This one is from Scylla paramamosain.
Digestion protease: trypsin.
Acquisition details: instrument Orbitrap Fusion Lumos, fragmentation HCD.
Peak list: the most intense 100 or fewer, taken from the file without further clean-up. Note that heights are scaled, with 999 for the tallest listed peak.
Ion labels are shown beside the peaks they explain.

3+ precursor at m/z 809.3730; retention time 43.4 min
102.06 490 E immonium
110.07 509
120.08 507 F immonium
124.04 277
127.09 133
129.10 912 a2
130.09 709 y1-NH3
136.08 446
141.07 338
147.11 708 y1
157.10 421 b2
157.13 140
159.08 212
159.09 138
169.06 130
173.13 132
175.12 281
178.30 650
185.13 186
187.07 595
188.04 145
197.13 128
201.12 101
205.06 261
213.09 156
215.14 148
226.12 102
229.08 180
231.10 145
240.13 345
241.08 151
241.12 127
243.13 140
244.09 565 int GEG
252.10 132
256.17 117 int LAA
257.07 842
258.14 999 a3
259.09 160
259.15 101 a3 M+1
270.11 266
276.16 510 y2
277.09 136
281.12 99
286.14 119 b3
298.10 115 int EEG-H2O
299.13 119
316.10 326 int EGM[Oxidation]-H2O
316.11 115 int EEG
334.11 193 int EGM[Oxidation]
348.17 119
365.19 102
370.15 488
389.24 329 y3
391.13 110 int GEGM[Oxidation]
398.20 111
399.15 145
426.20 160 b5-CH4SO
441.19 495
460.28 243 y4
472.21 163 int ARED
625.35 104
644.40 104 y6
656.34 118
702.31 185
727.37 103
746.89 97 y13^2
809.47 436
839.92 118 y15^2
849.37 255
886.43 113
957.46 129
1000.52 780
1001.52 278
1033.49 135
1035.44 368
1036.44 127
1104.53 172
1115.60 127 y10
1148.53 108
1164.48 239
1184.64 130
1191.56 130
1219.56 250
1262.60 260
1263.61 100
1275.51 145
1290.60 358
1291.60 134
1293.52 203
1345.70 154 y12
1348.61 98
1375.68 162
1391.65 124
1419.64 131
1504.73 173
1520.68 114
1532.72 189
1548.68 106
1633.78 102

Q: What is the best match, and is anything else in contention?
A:
1) VGEGM[Oxidation]EEGEFTEAREDLAALEK	0.99

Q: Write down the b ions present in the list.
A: b2 and b3.

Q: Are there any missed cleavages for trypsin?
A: It contains 1, located after R14.

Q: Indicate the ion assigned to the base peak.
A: Assignment for m/z 258.14: a3, i.e. the first 3 residues (VGE), charge 1+, minus CO.